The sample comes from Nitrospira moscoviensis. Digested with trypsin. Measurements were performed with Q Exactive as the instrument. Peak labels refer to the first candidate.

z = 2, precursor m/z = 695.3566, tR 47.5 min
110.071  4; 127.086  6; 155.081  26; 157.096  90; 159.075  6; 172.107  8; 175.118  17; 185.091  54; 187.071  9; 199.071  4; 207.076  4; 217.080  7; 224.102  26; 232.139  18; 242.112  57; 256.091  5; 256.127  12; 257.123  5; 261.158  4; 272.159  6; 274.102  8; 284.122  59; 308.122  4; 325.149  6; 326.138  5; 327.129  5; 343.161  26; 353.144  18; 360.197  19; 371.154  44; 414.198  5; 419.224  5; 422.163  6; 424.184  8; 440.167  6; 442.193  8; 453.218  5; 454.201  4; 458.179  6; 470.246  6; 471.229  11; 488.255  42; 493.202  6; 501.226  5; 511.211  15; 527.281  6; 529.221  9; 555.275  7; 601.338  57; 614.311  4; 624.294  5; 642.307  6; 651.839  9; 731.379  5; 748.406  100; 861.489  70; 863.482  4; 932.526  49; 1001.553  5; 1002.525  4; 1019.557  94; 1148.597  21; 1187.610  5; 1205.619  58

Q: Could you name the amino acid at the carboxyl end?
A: R = arginine.

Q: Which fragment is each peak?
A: 175.118 y1 +R, 232.139 y2 +G, 360.197 y3 +Q, 488.255 y4 +Q, 601.338 y5 +I, 748.406 y6 +F, 861.489 y7 +L, 932.526 y8 +A, 1019.557 y9 +S, 1148.597 y10 +E, 1205.619 y11 +G, 651.839 y12++ +P, 185.091 b2 +SP, 242.112 b3 +G, 371.154 b4 +E, 529.221 b6 +SA, 642.307 b7 +L, 470.246 y4-H2O, 471.229 y4-NH3, 731.379 y6-NH3, 1001.553 y9-H2O, 1002.525 y9-NH3, 1187.610 y11-H2O, 224.102 b3-H2O, 353.144 b4-H2O, 511.211 b6-H2O, 624.294 b7-H2O, 157.096 a2, 343.161 a4, 501.226 a6, 614.311 a7, 127.086 int PG-CO, 155.081 int PG, 159.075 int SA, 187.071 int GE, 199.071 int ES-H2O, 217.080 int ES, 256.091 int GES-H2O, 257.123 int QQ, 261.158 int LF, 272.159 int SAL, 274.102 int GES, 284.122 int PGE, 419.224 int SALF, 442.193 int PGESA, 555.275 int PGESAL

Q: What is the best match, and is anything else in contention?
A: SPGESALFIQQGR
Chance of being right: 99%